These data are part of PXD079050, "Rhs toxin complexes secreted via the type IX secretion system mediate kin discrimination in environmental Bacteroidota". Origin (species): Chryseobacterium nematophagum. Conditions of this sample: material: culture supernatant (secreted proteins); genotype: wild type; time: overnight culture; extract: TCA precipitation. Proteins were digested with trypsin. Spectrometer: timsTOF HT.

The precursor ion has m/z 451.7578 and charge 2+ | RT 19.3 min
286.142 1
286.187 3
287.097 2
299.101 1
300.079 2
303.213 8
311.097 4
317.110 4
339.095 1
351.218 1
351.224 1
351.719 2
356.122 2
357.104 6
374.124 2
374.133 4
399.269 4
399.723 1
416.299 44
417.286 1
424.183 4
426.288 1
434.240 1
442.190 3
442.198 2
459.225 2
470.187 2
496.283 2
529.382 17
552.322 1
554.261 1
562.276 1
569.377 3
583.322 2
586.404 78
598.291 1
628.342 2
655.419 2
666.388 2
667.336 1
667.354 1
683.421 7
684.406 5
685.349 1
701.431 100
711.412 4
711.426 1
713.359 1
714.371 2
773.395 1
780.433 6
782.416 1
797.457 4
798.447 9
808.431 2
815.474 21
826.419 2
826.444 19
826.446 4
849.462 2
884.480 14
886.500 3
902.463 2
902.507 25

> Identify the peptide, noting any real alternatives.
#1 SNDGILKR, near certain, 99%

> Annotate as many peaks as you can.
286.142  internal DGI
286.187  y2-NH3
287.097  internal NDG
299.101  b3-H2O
300.079  b3-NH3
303.213  y2
317.110  b3
351.218  y6++
356.122  b4-H2O
357.104  b4-NH3
374.133  b4
399.269  y3-NH3
399.723  y7-NH3++
416.299  y3
470.187  b5-NH3
529.382  y4
569.377  y5-NH3
586.404  y5
683.421  y6-H2O
684.406  y6-NH3
701.431  y6
797.457  y7-H2O
798.447  y7-NH3
815.474  y7
902.507  precursor

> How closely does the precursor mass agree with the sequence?
A theoretical m/z of 451.7563 puts the error at +3.2 ppm.